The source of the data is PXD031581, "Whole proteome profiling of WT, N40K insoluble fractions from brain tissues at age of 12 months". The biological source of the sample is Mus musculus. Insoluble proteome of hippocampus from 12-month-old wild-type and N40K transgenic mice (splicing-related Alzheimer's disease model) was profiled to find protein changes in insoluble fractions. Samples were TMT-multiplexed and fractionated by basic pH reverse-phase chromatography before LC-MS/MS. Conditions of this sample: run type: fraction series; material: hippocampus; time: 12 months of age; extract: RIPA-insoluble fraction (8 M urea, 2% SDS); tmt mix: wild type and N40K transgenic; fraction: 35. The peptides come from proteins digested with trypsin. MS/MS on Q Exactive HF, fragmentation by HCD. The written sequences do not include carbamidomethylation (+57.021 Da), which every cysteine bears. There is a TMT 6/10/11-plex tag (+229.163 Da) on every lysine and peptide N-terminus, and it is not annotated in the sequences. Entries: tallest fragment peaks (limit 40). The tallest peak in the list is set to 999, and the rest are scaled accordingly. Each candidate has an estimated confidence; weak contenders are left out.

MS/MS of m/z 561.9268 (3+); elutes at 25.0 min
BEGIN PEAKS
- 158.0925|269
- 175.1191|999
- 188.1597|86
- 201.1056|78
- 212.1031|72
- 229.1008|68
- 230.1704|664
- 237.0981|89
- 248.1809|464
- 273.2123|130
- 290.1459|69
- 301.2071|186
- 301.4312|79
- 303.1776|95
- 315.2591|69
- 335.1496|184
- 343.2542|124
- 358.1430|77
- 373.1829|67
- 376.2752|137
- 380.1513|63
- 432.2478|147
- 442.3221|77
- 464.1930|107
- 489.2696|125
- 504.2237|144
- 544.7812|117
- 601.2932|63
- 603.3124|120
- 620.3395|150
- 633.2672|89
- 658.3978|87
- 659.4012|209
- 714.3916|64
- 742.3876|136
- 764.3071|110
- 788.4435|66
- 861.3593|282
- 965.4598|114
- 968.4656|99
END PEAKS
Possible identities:
1. AMGNRPMEM[Oxidation]MDR, tentative
2. AMGNRPM[Oxidation]EMMDR, doubtful
3. AMGNRPMEMM[Oxidation]DR, doubtful
The doubt is over which residue is modified.
Observed mass: 1682.759 Da
Identified fragments for the leading candidate: y_1 = 175.1191; tag ion = 230.1704; y_7-CH4SO = 861.3593; y_1-NH3 = 158.0925; b_1 = 301.2071; b_2 = 432.2478; y_4-CH4SO = 504.2237; b_5-NH3 = 742.3876; a_1 = 273.2123; b_3 = 489.2696; b_4 = 603.3124; y_6-CH4SO = 764.3071; y_5-CH4SO = 633.2672; int(PME) = 358.1430; y_2 = 290.1459